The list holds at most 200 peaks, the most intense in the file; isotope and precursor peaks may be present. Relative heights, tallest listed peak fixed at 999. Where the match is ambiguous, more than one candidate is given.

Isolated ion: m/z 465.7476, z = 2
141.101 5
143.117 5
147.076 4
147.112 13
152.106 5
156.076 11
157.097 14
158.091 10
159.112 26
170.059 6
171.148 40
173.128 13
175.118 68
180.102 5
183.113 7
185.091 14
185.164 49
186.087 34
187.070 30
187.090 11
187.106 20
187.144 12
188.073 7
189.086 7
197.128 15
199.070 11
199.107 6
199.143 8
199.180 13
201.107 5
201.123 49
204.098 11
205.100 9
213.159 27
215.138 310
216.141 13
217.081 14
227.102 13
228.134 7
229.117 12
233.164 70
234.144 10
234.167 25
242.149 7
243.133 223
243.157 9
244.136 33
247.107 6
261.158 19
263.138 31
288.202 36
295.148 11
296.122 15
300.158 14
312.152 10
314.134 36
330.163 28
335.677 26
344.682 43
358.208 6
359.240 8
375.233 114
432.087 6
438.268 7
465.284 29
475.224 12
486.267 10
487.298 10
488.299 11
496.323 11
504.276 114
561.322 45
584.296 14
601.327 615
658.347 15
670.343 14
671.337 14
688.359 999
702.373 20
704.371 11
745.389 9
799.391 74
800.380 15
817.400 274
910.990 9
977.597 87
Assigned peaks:
175.118,y1
288.202,y2
375.233,y3
504.276,y4
601.327,y5
688.359,y6
344.682,y6^2
817.400,y7
243.133,b2
330.163,b3
158.091,y1-NH3
358.208,y3-NH3
486.267,y4-H2O
584.296,y5-NH3
670.343,y6-H2O
671.337,y6-NH3
335.677,y6-H2O^2
799.391,y7-H2O
800.380,y7-NH3
312.152,b3-H2O
215.138,a2
157.097,int SP-CO
173.128,int SL-CO
183.113,int SL-H2O
185.091,int SP
189.086,int ES-CO
199.070,int ES-H2O
199.107,int PE-CO
201.123,int SL
217.081,int ES
227.102,int PE
296.122,int ESP-H2O
314.134,int ESP
216.141,a2 13C
244.136,b2 13C
Assignment: LESPESLR
P(correct): 99%
PTMs: none
Calculated mass: 929.4818 Da
Mass error: -1.2 ppm
Intensity explained: 79%
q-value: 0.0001
Cleavage: one end was not made by the enzyme

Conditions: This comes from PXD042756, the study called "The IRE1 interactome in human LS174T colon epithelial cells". The biological source of the sample is Homo sapiens. Conditions of this sample: strain: LS174T; material: colon epithelial cell line. Protein cleavage by trypsin. Measured on Q Exactive. Fragment m/z values are singly charged equivalents where a charge could be assigned, and as recorded otherwise.